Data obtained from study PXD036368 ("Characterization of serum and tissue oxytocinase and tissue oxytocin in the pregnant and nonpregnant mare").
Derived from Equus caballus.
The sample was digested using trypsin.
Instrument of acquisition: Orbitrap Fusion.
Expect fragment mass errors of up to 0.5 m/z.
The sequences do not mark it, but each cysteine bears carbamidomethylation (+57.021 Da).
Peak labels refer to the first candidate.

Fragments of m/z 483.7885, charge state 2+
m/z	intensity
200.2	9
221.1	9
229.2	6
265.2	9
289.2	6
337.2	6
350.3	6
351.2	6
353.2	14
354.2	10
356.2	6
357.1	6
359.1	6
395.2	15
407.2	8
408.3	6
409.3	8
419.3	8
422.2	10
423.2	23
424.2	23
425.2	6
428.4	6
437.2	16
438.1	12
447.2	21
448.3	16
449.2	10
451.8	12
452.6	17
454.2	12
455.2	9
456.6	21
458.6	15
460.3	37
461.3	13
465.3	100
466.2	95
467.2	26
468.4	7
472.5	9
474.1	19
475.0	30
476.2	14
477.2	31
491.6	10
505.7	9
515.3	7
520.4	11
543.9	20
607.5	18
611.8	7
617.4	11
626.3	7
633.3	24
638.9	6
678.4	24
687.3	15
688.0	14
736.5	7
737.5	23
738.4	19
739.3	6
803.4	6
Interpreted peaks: 407.2 (y_3); 520.4 (y_4); 633.3 (y_5); 221.1 (b_2); 447.2 (b_4); 419.3 (a_4); 475.0 (parent-H2O^2)
Match: YGLLLLM[+15.9949]K (0.90)
PTMs: oxidation on M7 | Error: +0.5 ppm | Matched intensity: 11% | Bond coverage: 4 of 7 | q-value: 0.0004 | Precursor neutral mass: 965.562 Da